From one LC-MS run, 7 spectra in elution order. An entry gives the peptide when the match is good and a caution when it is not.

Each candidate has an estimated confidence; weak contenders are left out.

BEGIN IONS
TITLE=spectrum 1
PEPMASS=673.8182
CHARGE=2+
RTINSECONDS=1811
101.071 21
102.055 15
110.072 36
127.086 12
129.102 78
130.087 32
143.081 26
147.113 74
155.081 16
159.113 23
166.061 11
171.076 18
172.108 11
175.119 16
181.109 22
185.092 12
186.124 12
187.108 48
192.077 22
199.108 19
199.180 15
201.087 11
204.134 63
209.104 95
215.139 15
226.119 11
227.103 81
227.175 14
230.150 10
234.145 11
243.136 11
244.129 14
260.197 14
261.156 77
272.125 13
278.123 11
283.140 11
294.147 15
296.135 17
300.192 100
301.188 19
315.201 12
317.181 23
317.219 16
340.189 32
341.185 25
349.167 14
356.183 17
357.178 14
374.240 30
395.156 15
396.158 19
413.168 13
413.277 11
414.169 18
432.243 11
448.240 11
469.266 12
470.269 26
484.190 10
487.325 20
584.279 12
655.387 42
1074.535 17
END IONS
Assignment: AHSALTEEDVM(ox)K
Estimated confidence: tentative, 50%
Not ruled out: none of these (tentative, 50%)
Labelled peaks: b2 (209.10) | y1-H2O (129.10) | y1 (147.11) | imm H (110.07) | y1-NH3 (130.09) | a2 (181.11) | y10-CH4SO (1074.54) | b3 (296.14) | imm E (102.06) | y2 (294.15) | b4-H2O (349.17) | b3-H2O (278.12) | y2-CH4SO (230.15)

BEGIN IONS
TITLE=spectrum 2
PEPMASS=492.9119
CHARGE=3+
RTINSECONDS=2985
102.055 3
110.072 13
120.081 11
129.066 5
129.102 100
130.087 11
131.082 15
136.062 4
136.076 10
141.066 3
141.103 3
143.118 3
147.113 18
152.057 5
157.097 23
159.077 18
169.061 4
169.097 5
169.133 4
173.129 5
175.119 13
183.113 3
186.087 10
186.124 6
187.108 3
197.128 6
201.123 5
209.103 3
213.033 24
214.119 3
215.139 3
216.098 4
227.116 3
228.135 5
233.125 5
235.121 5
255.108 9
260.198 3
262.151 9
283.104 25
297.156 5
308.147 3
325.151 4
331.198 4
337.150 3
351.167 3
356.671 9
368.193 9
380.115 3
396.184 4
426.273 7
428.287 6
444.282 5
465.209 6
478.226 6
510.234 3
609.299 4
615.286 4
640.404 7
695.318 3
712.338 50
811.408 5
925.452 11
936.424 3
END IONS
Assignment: GVAD(-h2o)GGINVPHSESR
Estimated confidence: fairly confident, 85%
Not ruled out: none of these (doubtful, 15%)
Theoretical neutral mass: 1475.7117 Da
Labelled peaks: a2 (129.10) | y6 (712.34) | AD(-h2o)GG internal (283.10) | b2 (157.10) | y1 (175.12) | imm H (110.07) | y8 (925.45) | y6++ (356.67) | y2 (262.15) | y4 (478.23) | VP internal (197.13) | NV-CO internal (186.12) | y7 (811.41) | PH internal (235.12) | a4 (297.16) | b3 (228.14) | VP-CO internal (169.13) | AD(-h2o) internal (169.06) | y5 (615.29) | b4 (325.15) | imm E (102.06) | y6-NH3 (695.32) | AD(-h2o)-CO internal (141.07) | NV internal (214.12) | y5++ (308.15)

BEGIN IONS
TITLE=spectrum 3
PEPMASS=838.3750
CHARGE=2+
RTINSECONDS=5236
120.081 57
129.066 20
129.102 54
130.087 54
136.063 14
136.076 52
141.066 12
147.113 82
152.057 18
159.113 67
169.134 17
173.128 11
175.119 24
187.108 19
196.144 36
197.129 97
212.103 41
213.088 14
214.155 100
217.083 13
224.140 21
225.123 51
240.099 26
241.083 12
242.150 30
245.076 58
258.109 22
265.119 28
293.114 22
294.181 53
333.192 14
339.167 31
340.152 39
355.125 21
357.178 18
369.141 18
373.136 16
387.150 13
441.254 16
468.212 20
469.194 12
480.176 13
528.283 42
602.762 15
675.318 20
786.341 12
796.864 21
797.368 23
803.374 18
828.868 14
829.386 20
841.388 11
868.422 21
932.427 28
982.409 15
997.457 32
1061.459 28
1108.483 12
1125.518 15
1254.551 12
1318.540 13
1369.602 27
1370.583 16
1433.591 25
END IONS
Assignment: QLDEQEEQM(ox)SFFK as its M+1 isotope
Estimated confidence: confident, 99%
Theoretical neutral mass: 1673.7243 Da
Labelled peaks: a2 (214.16) | y1 (147.11) | DE internal (245.08) | imm F (120.08) | y1-H2O (129.10) | y1-NH3 (130.09) | y2 (294.18) | b2-NH3 (225.12) | y4 (528.28) | b3-NH3 (340.15) | y8-CH4SO (997.46) | b3-H2O (339.17) | b2 (242.15) | y8 (1061.46) | y7 (932.43) | EQ-H2O internal (240.10) | y11 (1433.59) | EQ internal (258.11) | DEQ-H2O internal (355.13) | b2-H2O (224.14) | y7-CH4SO (868.42) | y5 (675.32) | b4-H2O (468.21) | y6 (803.37) | EQE-H2O internal (369.14) | b3 (357.18) | y3 (441.25) | DEQ internal (373.14) | y9-CH4SO (1125.52) | b8-H2O (982.41) | precursor-H2O++ (828.87) | EQE internal (387.15) | DE-CO internal (217.08) | b4-NH3 (469.19) | y6-NH3 (786.34)

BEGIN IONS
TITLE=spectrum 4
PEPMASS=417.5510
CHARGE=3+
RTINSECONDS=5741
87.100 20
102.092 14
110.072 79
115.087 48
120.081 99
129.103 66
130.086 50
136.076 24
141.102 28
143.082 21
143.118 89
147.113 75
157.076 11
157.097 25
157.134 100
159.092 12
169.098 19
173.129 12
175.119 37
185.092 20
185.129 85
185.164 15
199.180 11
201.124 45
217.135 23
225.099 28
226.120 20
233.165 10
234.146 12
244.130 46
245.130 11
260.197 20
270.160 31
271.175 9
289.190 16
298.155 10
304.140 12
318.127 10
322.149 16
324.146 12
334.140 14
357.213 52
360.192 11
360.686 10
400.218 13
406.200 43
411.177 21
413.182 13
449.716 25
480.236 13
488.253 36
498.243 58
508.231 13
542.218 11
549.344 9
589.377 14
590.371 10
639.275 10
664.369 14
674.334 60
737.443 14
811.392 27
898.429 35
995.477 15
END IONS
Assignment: LAAPSHWMLD(-h2o)K
Estimated confidence: fairly confident, 90%
Theoretical neutral mass: 1249.6278 Da
Labelled peaks: a2 (157.13) | b2 (185.13) | imm H (110.07) | y1 (147.11) | y1-H2O (129.10) | y5 (674.33) | y8++ (498.24) | y3 (357.21) | y1-NH3 (130.09) | AA-CO internal (115.09) | y2 (244.13) | y6++ (406.20) | y4 (488.25) | y7 (898.43) | AP-CO internal (141.10) | SH internal (225.10) | y6 (811.39) | y7++ (449.72) | PS-CO internal (157.10) | AA internal (143.08) | SHW internal (411.18) | y2-H2O (226.12) | PS internal (185.09) | AP internal (169.10) | PSH internal (322.15) | y8 (995.48) | PSHW internal (508.23) | PSH-H2O internal (304.14) | HW internal (324.15) | imm W (159.09) | ML internal (245.13) | SHWM internal (542.22) | WM internal (318.13) | PSHWM internal (639.28)

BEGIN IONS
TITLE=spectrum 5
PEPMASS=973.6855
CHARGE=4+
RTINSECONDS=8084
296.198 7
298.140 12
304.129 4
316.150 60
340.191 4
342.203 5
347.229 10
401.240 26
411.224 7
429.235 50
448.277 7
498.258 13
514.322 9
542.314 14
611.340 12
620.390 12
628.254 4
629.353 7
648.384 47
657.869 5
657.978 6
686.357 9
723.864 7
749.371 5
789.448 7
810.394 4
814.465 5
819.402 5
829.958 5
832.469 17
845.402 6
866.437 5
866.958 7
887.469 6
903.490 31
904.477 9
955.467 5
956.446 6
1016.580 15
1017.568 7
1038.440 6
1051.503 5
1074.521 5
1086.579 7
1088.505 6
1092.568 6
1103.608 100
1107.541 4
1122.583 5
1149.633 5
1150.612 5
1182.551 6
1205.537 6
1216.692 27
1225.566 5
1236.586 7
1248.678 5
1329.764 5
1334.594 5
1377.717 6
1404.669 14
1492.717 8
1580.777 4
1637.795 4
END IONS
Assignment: RPSPPIPSPYGVEDSGFM(ox)SGTPSGPSSDSNQGQGYTFS as its M+1 isotope
Estimated confidence: tentative, 55%
Not ruled out: none of these (tentative, 45%)
Labelled peaks: b6 (648.38) | b8 (832.47) | a6 (620.39) | b21++ (1088.51) | b13 (1377.72) | b8-H2O (814.47) | b12 (1248.68) | b16-NH3++ (810.39)

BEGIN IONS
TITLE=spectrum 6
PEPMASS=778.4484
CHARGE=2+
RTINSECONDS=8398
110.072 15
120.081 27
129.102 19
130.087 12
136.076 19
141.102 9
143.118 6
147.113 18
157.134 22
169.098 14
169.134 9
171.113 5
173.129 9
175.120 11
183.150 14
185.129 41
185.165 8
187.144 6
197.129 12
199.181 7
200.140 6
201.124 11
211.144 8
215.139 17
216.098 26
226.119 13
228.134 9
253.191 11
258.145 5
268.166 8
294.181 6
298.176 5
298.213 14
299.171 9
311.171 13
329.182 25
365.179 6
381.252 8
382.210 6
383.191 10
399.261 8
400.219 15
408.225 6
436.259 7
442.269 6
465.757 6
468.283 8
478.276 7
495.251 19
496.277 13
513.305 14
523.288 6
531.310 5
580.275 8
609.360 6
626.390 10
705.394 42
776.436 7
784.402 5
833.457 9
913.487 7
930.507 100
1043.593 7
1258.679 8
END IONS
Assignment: ALITNLPGAPISNFK
Estimated confidence: confident, 99%
Theoretical neutral mass: 1554.8770 Da
Labelled peaks: y9 (930.51) | y6 (705.39) | b2 (185.13) | imm F (120.08) | TN internal (216.10) | ITN internal (329.18) | a2 (157.13) | y1-H2O (129.10) | y1 (147.11) | IT internal (215.14) | AP internal (169.10) | b5 (513.31) | b3 (298.21) | LP-CO internal (183.15) | b5-NH3 (496.28) | ITN-H2O internal (311.17) | PGA internal (226.12) | IT-H2O internal (197.13) | y1-NH3 (130.09) | IS internal (201.12) | b6 (626.39) | y8 (833.46) | IS-CO internal (173.13) | AP-CO internal (141.10) | NL internal (228.13) | LP internal (211.14) | b4-H2O (381.25) | b4 (399.26) | LPG internal (268.17) | y12 (1258.68) | y10 (1043.59) | PGAPI internal (436.26) | y9-NH3 (913.49) | y7 (776.44) | IT-CO internal (187.14) | LITN internal (442.27) | y9++ (465.76) | NLPG internal (382.21) | y2 (294.18) | b6-NH3 (609.36) | NL-CO internal (200.14) | y3 (408.23) | PGAPIS internal (523.29) | PIS internal (298.18)

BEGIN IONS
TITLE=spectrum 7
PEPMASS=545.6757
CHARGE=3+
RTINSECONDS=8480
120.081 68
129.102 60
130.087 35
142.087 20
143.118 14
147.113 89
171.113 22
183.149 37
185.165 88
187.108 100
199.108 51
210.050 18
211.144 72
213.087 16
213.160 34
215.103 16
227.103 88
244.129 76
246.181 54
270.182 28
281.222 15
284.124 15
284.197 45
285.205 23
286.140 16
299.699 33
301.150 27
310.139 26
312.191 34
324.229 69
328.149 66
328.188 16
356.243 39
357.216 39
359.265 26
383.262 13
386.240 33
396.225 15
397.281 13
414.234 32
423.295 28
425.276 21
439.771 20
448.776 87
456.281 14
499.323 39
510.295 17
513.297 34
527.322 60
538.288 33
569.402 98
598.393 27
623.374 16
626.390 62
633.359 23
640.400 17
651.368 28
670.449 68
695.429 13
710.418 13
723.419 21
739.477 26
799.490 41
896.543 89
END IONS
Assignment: VLGK(cm)GLLPETPLIVK
Estimated confidence: leaning, 70%
Not ruled out: none of these (doubtful, 30%)
Labelled peaks: y5 (569.40) | y8 (896.54) | y1 (147.11) | a2 (185.17) | y8++ (448.78) | LLP internal (324.23) | y6 (670.45) | PET internal (328.15) | b6 (626.39) | y1-H2O (129.10) | y2 (246.18) | GLL internal (284.20) | y7 (799.49) | LGK(cm) internal (357.22) | y1-NH3 (130.09) | b2 (213.16) | TPL internal (312.19) | PETPL internal (538.29) | LGK(cm)G internal (414.23) | b3 (270.18) | PLIV internal (423.30) | PETPLI internal (651.37) | GK(cm)G internal (301.15) | a6 (598.39) | y3 (359.27) | b7 (739.48) | PET-H2O internal (310.14) | y5++ (285.21) | TPLI internal (425.28) | y8-H2O++ (439.77) | b4 (456.28)

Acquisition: Organisms in this study: Caenorhabditis elegans and Homo sapiens. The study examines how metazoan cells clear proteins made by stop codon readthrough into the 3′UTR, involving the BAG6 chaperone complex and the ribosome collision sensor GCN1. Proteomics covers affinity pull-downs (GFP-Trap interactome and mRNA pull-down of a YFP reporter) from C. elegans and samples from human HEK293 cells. The sample was digested using trypsin. The spectra come from Q Exactive HF, and fragmentation was by HCD.